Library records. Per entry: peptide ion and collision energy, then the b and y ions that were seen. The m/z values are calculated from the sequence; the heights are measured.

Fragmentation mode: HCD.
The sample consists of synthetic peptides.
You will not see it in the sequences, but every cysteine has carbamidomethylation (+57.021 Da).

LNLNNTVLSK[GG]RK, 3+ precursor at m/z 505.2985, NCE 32
147.113	60	y1
228.134	619	b2
303.214	50	y2
316.696	20	y4++
341.218	20	b3
373.238	80	y5++
422.772	70	y6++
473.296	170	y7++
530.317	370	y8++
545.352	60	y3
587.339	789	y9++
632.384	390	y4
643.881	999	y10++
700.902	859	y11++
745.468	699	y5
844.536	340	y6
945.584	200	y7
1059.627	160	y8
1173.670	120	y9

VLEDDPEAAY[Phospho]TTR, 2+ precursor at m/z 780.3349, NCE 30
175.119	40	y1
213.160	280	b2
276.167	10	y2
342.202	20	b3
377.214	40	y3
457.229	30	b4
494.710	240	y8++
552.224	20	y9++
572.256	50	b5
620.244	110	y4
691.281	160	y5
730.801	30	y12++
762.318	240	y6
891.361	60	y7
988.414	999	y8
1103.441	120	y9
1218.467	210	y10
1347.510	100	y11

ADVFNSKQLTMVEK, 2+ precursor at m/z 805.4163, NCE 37
147.113	756	y1
187.071	371	b2
276.155	756	y2
286.140	999	b3
375.224	500	y3
433.208	77	b4
506.264	384	y4
547.251	64	b5
589.316	192	y10++
607.312	589	y5
634.283	179	b6
662.850	166	y11++
712.384	64	y12++
720.396	435	y6
848.455	397	y7
890.437	243	b8
976.550	256	y8
1003.521	90	b9
1063.582	333	y9
1104.568	64	b10
1177.625	333	y10
1235.609	77	b11
1324.693	154	y11

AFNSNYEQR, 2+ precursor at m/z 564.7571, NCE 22
175.119	150	y1
219.113	919	b2
303.178	230	y2
333.156	280	b3
398.683	30	y6++
420.188	120	b4
432.220	360	y3
455.704	769	y7++
529.239	320	y8++
534.231	130	b5
595.283	380	y4
697.294	50	b6
709.326	310	y5
796.358	529	y6
826.337	20	b7
910.401	999	y7
954.395	20	b8

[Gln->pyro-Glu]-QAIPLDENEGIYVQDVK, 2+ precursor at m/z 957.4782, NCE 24
147.113	30	y1
246.181	40	y2
361.208	40	y3
393.213	40	b4
489.267	80	y4
506.297	20	b5
588.335	50	y5
751.398	150	y6
809.902	999	y14++
864.483	10	y7
866.444	30	y15++
921.504	90	y8
993.452	40	b9
1163.558	20	b11
1164.589	60	y10
1293.632	30	y11
1408.659	60	y12

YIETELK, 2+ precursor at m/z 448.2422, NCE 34
147.113	310	y1
260.197	639	y2
277.155	120	b2
389.239	110	y3
490.287	370	y4
619.330	999	y5
732.414	430	y6

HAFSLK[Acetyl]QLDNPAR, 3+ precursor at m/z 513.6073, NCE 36
172.108	20	y3++
175.119	270	y1
209.103	629	b2
229.130	30	y4++
246.156	40	y2
343.209	430	y3
356.172	270	b3
363.700	80	b6++
443.204	240	b4
457.252	999	y4
556.288	390	b5
572.279	859	y5
685.363	689	y6
726.393	260	b6
813.421	559	y7
854.452	140	b7
983.527	40	y8

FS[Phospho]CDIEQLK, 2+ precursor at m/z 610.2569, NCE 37
147.113	999	y1
260.197	699	y2
315.074	70	b2
388.255	490	y3
517.298	829	y4
630.382	789	y5
745.409	839	y6
905.440	210	y7

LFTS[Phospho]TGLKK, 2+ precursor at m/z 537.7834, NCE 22
147.113	170	y1
261.160	729	b2
275.208	80	y2
362.207	180	b3
407.707	240	y7++
445.313	70	y4
481.241	480	y8++
546.361	170	y5
713.359	180	y6
814.407	999	y7
928.454	60	b8
961.475	190	y8

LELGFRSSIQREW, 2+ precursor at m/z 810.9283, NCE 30
205.097	170	y1
243.134	440	b2
356.218	50	b3
490.241	60	y3
618.299	90	y4
633.323	90	y10++
644.362	280	b11++
689.865	999	y11++
708.883	290	b12++
716.409	110	b6
731.383	60	y5
754.386	40	y12++
818.416	90	y6
890.473	80	b8
905.448	220	y7
1003.557	80	b9
1131.616	70	b10

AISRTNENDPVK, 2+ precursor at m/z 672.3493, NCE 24
147.113	160	y1
343.234	959	y3
458.261	10	y4
501.236	50	b9++
549.762	80	b10++
572.304	70	y5
580.289	20	y10++
772.395	70	b7
886.438	20	b8
1001.465	999	b9
1197.586	170	b11

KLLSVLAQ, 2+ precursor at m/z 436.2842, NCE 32
147.076	999	y1
218.114	450	y2
242.186	30	b2
327.731	10	b6++
331.198	40	y3
355.270	120	b3
442.302	50	b4
541.371	360	b5
654.455	250	b6
725.492	140	b7

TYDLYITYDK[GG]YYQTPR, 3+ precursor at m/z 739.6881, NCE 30
175.119	80	y1
265.118	470	b2
272.172	450	y2
373.219	450	y3
380.145	999	b3
493.229	190	b4
501.278	390	y4
535.275	90	y7++
592.788	100	y8++
656.293	140	b5
664.341	709	y5
674.320	170	y9++
724.844	310	y10++
769.377	40	b6
781.386	150	y11++
827.405	649	y6
862.918	150	y12++
919.460	30	y13++
976.973	60	y14++
1033.488	20	b8
1069.542	280	y7
1184.569	350	y8
1347.633	270	y9
1448.680	430	y10
1561.765	60	y11